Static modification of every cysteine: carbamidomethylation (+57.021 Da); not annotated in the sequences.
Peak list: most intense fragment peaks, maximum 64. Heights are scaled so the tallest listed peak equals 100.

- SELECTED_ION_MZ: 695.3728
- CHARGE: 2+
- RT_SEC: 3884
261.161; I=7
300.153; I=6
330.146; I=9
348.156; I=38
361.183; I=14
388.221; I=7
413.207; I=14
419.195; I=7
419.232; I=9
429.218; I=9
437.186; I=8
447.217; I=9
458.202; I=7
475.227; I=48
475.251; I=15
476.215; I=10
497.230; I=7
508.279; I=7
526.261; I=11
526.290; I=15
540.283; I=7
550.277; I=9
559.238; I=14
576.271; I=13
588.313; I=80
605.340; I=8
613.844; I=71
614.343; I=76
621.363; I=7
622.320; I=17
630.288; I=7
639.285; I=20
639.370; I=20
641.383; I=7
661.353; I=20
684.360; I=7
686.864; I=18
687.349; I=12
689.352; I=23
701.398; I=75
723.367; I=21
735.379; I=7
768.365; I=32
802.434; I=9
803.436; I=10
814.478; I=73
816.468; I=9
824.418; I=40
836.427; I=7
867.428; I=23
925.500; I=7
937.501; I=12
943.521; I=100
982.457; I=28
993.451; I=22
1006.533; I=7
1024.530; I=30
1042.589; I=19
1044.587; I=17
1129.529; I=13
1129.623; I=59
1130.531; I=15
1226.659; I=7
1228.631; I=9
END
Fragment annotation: b3-H2O 330.146, b3 348.156, y3 361.183, int PSVE 413.207, b4-H2O 429.218, y4-NH3 458.202, y4 475.227, int PSVEL 526.290, b5 576.271, y5 588.313, y11++ 613.844, y11++ iso1 614.343, int PSVELL 639.370, a6 661.353, precursor-NH3++ 686.864, b6 689.352, y6 701.398, b7 802.434, y7 814.478, y8 943.521, y9 1042.589, y10 1129.623
Sequence: YPSVELLINGER
Assignment confidence: low
Other contenders: YPSVELIINGER - low
Mass alone cannot separate the I and L versions.
Observed mass: 1388.731 Da
Probable co-eluting peptide: YGFSLTTFSPSGK/2 at m/z 696.35, with y4 388.221, y5 475.251, y6 622.320, y7 723.367, y8 824.418, y9 937.501, y10 1024.530, y12 1228.631

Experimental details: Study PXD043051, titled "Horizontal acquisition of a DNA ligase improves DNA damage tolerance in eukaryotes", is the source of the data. Organism of origin: Adineta vaga. Sample details: material: whole animal soluble protein extract. Proteolytic enzyme: trypsin. MS/MS acquired on timsTOF Pro.